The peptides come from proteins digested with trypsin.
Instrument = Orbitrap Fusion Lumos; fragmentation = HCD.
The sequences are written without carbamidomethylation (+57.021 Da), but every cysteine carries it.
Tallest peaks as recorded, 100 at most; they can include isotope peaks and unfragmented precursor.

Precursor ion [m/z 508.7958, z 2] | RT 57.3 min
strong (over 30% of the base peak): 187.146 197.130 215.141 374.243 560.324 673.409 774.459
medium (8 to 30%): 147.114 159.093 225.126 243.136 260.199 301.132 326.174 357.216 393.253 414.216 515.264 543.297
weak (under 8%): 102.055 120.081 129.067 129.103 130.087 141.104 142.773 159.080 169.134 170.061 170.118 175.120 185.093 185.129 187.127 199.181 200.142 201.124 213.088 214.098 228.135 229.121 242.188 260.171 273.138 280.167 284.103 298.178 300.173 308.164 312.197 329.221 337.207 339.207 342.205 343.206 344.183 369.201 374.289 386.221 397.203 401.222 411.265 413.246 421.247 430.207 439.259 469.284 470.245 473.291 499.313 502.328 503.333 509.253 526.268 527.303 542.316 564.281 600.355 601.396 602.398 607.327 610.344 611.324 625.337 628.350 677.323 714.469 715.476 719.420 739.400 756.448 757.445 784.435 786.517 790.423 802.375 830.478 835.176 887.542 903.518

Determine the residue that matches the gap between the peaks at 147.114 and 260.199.
A difference of 113.085 is observed; it matches leucine or isoleucine (L/I), residue mass 113.084.

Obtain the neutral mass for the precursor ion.
1015.577 Da. Working: subtract the proton mass 1.00728 from the m/z, then multiply by 2.

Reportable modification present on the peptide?
No, nothing to report.

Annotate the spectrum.
560.324	y(4)
215.141	a(2)
774.459	y(6)
673.409	y(5)
374.243	y(3)
326.174	b(3)-H2O
301.132	internal-WN
260.199	y(2)
414.216	internal-LWN
159.093	imm. W
147.114	y(1)
357.216	y(3)-NH3
515.264	internal-TLWN
543.297	y(4)-NH3
225.126	b(2)-H2O
243.136	b(2)
129.103	y(1)-H2O
401.222	internal-TLW
300.173	internal-LW
200.142	internal-NL-CO
130.087	y(1)-NH3
625.337	b(5)-H2O
242.188	y(2)-H2O
102.055	a(1)
228.135	internal-NL
887.542	y(7)
439.259	b(4)-H2O
756.448	y(6)-H2O
757.445	y(6)-H2O M+1
527.303	internal-LWNL
337.207	y(5)++
344.183	b(3)
542.316	y(4)-H2O
273.138	internal-WN-CO

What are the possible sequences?
EITLWNLK
Confidence: secure

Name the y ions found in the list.
y1, y2, y3, y4, y5, y6 and y7.

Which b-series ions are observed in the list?
b2 and b3.

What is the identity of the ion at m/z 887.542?
The identity of the m/z 887.542 peak is y(7): the last 7 residues (ITLWNLK), charge 1+.